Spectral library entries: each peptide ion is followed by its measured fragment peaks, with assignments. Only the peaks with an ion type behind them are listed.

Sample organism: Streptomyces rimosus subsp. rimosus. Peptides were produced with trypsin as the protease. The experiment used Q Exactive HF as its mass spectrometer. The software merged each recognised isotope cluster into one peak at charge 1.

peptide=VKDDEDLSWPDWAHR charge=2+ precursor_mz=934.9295
175.12	27 "y1"
228.17	8 "b2"
312.18	11 "y2"
343.20	8 "b3"
360.10	6 "internal DDE"
383.22	14 "y3"
458.23	12 "b4"
475.13	6 "internal DDED"
569.30	53 "y4"
684.32	8 "y5"
702.29	11 "b6"
764.35	6 "y6-NH3"
781.38	100 "y6"
787.38	6 "a7"
815.37	6 "b7"
885.40	11 "y14++"
902.41	8 "b8"
967.46	39 "y7"
1054.49	56 "y8"
1088.49	10 "b9"
1167.57	33 "y9"
1282.60	26 "y10"
1411.65	13 "y11"
1526.68	13 "y12"
1623.68	5 "y13-H2O"
1641.70	34 "y13"
How sure: very high, 99%